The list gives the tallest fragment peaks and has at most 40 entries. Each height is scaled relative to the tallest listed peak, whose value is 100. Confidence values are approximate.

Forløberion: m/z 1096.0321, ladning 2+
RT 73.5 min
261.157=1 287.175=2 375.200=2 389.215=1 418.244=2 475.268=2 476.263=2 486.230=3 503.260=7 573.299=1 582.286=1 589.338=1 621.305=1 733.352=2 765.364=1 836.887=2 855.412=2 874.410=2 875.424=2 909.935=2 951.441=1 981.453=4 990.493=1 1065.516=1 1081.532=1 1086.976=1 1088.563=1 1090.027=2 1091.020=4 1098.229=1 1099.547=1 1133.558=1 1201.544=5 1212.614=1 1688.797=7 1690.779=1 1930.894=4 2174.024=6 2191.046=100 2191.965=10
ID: FINGAPYQVGYFTNDSQAAK
Estimated probability: 85%
Competing matches: nothing close
PTMs: none
Molecular formula: C100H143N25O31
Protein match: Iron complex outermembrane recepter protein (SAMN05444388_101451, A0A1M5GK54)
Residues: 630-649
Observed mass: 2190.050 Da
Residues whose order the peaks leave open: F1-I2, G4-A5, P6-V9, G10-Y11, F12-T13, N14-K20
Marked peaks: 261.157 [b2], 375.200 [b3], 475.268 [a5], 486.230 [b5-NH3], 503.260 [b5], 733.352 [y7], 874.410 [b8-NH3], 981.453 [y9], 990.493 [b9], 1201.544 [y11], 1688.797 [y15], 1930.894 [y18], 2191.046 [parent]

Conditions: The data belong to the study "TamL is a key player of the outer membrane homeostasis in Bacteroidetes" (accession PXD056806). Taxonomy: Flavobacterium johnsoniae. Recorded for this sample: medium: CYE medium. Protein digestion was performed with trypsin. MS/MS acquired on timsTOF Pro.